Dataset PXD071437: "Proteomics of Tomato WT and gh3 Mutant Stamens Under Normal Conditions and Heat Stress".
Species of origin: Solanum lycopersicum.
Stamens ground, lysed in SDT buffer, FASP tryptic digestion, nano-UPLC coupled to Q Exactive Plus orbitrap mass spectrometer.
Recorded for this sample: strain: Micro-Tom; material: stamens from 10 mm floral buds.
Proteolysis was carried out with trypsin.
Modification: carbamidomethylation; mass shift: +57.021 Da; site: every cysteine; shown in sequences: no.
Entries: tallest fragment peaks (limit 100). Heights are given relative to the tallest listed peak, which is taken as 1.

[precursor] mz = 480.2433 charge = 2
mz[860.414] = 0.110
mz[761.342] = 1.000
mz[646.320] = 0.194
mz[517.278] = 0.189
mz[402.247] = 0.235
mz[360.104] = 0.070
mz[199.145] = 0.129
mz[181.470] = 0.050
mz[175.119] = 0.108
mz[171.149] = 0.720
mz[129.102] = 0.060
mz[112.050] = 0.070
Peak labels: y1 at 175.119; y3 at 402.247; y4 at 517.278; y5 at 646.320; y6 at 761.342; y7 at 860.414; b2 at 199.145; a2 at 171.149; internal DED at 360.104
Possible peptides: {"VVDEDVQR": 0.99}
Modifications: none; Theoretical neutral mass: 958.4720 Da; Backbone bonds with an ion: 6 of 7; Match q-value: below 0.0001; Protein: Uncharacterized protein (LOC101268453, A0A3Q7J5K8); Location: 627-634; Neutral mass: 958.472 Da